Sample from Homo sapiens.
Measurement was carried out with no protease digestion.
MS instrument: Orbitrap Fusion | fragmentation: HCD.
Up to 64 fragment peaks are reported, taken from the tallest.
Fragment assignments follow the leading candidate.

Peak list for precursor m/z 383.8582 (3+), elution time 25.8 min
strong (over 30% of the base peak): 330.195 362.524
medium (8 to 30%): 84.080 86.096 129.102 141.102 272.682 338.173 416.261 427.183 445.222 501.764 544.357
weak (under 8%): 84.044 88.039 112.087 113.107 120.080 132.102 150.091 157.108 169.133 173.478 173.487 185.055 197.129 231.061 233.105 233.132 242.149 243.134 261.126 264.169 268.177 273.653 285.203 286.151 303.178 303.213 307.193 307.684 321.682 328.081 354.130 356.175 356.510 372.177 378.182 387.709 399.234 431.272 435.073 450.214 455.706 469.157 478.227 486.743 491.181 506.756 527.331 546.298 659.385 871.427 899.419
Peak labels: imm(Q-NH3) 84.044, imm(K-NH3) 84.080, imm(L/I) 86.096, imm(D) 88.039, imm(R-NH3) 112.087, y(1) 132.102, b(2)-CH4SO 197.129, a(2) 233.132, y(2)-H2O 242.149, y(2)-NH3 243.134, b(2) 261.126, y(4)-NH3(2+) 264.169, y(4)(2+) 272.682, y(5)-NH3(2+) 321.682, y(5)(2+) 330.195, p-CH4SO(3+) 362.524, p-NH3(3+) 378.182, y(6)(2+) 387.709, y(3)-NH3 399.234, y(3) 416.261, b(4)-CH4SO 427.183, y(7)(2+) 445.222, b(4) 491.181, y(8)(2+) 501.764, y(4)-NH3 527.331, y(4) 544.357, y(5) 659.385, y(7)-H2O 871.427
Best candidate: M[Oxidation]LDDDKRQL
Conf.: 99%
Modified residues: oxidation on M1
Formula: C46H80N14O18S
Error: +2.8 ppm
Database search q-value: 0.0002
From protein: Claspin (CLSPN, Q9HAW4)
Species: Homo sapiens